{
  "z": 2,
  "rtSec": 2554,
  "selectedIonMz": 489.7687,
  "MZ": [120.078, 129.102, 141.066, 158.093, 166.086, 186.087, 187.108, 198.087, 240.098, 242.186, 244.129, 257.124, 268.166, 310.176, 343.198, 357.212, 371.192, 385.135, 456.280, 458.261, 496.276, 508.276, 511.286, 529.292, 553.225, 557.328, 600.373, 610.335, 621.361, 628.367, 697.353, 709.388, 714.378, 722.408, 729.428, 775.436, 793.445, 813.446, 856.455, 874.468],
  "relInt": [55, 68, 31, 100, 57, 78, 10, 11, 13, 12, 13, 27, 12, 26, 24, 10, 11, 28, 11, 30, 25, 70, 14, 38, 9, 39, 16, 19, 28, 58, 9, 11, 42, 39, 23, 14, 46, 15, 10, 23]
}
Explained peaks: 166.086 -> y1 +F; 508.276 -> y4 +KDV; 621.361 -> y5 +I; 722.408 -> y6 +T; 793.445 -> y7 +A; 186.087 -> b2 +NA; 257.124 -> b3 +A; 714.378 -> b7; 813.446 -> b8 +V; 775.436 -> y7-H2O; 240.098 -> b3-NH3; 697.353 -> b7-NH3; 158.093 -> a2; 242.186 -> internal IK; 244.129 -> internal KD; 343.198 -> internal KDV; 357.212 -> internal IKD; 456.280 -> internal IKDV; 458.261 -> internal TIKD
Candidate: NAATIKDVF - firm
Chemical formula: C44H71N11O14 | Monoisotopic mass: 977.5182 Da | Precursor mass error: +4.7 ppm | Share of listed intensity explained: 54% | Cleavages seen: 6 of 8 | From protein: Inhibitor of Bruton tyrosine kinase (IBTK, Q9P2D0) | Protein positions: 43-51 | Protein's organism: Homo sapiens | Residues the ladder does not order: N1-A2, K6-D7

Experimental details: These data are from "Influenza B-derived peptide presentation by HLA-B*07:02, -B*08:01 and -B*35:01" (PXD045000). Species sampled: Homo sapiens. Conditions of this sample: strain: C1R.B*35:01; material: B-lymphoblastoid cells; genotype: transfected with HLA-B*35:01; treatment: uninfected; extract: HLA class I peptides immunopurified with W6/32 antibody; fraction: pool 9. Keep in mind that nobody digested this sample with a protease before measuring it. Mass spectrometer: Q Exactive.